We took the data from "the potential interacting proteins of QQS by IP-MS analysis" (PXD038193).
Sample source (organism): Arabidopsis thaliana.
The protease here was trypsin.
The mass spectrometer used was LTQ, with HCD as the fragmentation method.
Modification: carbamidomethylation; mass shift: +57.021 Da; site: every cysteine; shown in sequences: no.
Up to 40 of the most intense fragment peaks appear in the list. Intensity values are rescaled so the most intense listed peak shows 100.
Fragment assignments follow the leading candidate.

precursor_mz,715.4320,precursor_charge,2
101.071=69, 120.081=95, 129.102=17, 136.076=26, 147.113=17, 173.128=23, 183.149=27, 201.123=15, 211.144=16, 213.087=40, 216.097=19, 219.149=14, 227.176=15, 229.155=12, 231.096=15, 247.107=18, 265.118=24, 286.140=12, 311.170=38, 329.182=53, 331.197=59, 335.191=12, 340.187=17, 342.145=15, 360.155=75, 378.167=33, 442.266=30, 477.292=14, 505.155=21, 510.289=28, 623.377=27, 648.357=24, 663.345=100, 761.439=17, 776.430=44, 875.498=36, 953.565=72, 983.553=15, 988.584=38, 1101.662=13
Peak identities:
147.113,y1+
663.345,y6+
776.430,y7+
875.498,y8+
988.584,y9+
1101.662,y10+
201.123,b2+
329.182,b3+
442.266,b4+
129.102,y1-H2O+
311.170,b3-H2O+
173.128,a2+
183.149,int. LP-CO
211.144,int. LP
216.097,int. SQ
227.176,int. IL
101.071,Q immonium
120.081,F immonium
Peptide candidates:
* LSQILVLPSFQGK (high, 90%)
Chemical formula: C67H112N16O18 | Calculated monoisotopic mass: 1428.8341 Da | Explained intensity: 53% | Cleavages seen: 7 of 12 | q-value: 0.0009